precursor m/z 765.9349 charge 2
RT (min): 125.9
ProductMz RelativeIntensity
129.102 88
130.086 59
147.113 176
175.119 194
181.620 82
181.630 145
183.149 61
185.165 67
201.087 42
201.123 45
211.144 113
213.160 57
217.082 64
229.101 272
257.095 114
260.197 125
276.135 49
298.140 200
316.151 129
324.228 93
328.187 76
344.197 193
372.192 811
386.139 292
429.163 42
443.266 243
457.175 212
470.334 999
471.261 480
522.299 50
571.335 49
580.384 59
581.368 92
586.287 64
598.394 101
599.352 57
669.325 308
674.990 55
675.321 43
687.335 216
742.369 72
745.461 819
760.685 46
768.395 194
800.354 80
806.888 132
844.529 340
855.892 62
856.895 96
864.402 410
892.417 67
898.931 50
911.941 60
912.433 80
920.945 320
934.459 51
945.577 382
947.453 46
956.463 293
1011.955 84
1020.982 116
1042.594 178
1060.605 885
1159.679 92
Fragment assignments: 147.113 is y1 +K; 260.197 is y2 +L; 470.334 is y4 +PL; 598.394 is y5 +Q; 745.461 is y6 +F; 844.529 is y7 +V; 945.577 is y8 +T; 1060.605 is y9 +D; 1159.679 is y10 +V; 372.192 is b3 +(-17.03)-QFL; 471.261 is b4 +V; 586.287 is b5 +D; 687.335 is b6 +T; 129.102 is y1-H2O; 130.086 is y1-NH3; 581.368 is y5-NH3; 1042.594 is y9-H2O; 571.335 is y10-H2O++; 669.325 is b6-H2O; 768.395 is b7-H2O; 344.197 is a3; 443.266 is a4; 183.149 is internal PL-CO; 185.165 is internal LV-CO; 201.123 is internal TV; 211.144 is internal PL; 213.160 is internal LV; 217.082 is internal DT; 276.135 is internal FQ; 298.140 is internal VDT-H2O; 316.151 is internal VDT; 324.228 is internal PLL; 328.187 is internal LVD
Peptide: (-17.03)-QFLVDTVFQPLLK
Estimated confidence: firm, 99%
Alternatives: none
Modifications: cyclisation to pyroglutamate on the N-terminus | Elemental formula: C75H115N15O19 | Calculated mass: 1529.8494 Da | Error: +3.8 ppm | Backbone bonds with an ion: 9 of 12 | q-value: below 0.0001 | Residues the ladder does not order: Q1-L3, P10-L11

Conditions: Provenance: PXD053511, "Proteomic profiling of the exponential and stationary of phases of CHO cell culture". The sample was prepared from Cricetulus griseus. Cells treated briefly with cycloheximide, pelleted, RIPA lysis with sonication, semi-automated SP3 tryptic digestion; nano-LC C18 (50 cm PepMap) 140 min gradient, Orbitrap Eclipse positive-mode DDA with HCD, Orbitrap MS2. Recorded for this sample: strain: CHO-K1GS (non-antibody producing); material: cell pellet; medium: CD FortiCHO with 4 mM L-glutamine; treatment: cycloheximide before harvest; dose: 100 µg/ml for 5 min; time: 96 h (exponential phase). Protein digestion was performed with trypsin. The fragmentation method was HCD, and the measurements were made on Orbitrap Eclipse.